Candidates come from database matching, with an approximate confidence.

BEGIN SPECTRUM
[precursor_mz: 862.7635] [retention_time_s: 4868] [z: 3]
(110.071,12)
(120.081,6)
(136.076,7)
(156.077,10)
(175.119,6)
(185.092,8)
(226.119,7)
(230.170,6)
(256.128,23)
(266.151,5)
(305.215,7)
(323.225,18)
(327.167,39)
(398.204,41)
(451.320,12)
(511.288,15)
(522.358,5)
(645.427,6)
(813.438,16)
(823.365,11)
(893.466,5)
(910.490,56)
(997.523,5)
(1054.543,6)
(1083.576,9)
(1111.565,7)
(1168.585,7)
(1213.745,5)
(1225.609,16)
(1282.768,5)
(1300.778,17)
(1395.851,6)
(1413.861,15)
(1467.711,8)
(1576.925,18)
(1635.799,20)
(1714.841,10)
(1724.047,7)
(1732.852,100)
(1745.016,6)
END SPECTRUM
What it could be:
1. [Acetyl]-AAAAALSGAGAPPAGGGAGGGGSPPGGWAVAR (99%)
Modified residues: acetylation on the N-terminus
Molecular formula: C111H172N36O36
Theoretical neutral mass: 2585.2735 Da
Mass error: -1.9 ppm
Intensity explained: 68%
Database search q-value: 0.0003
Neutral mass: 2585.269 Da
Residues whose order the peaks leave open: A1-A2, S7-A11, P13-A14, G15-A18, P25-A31
Ions assigned: y1 +R 175.119, y8 813.438, y9 +P 910.490, y10 +S 997.523, y11 +G 1054.543, y12 +G 1111.565, y13 +G 1168.585, y14 +G 1225.609, y18 1467.711, y20 +PA 1635.799, y21 +P 1732.852, b2 +[Acetyl]-AA 185.092, b3 +A 256.128, b4 +A 327.167, b5 +A 398.204, b6 +L 511.288, y9-NH3 893.466, y21-H2O 1714.841, internal GAP 226.119, internal APP 266.151

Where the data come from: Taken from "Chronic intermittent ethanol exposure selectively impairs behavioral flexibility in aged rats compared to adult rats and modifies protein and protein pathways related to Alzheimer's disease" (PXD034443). Species sampled: Rattus norvegicus. Experimental condition: material: hippocampus; time: aged (70 weeks old at start); tmt mix: ethanol gavage and water gavage rats; fraction: 18. Enzyme used for proteolysis: trypsin. These spectra were measured on Q Exactive HF.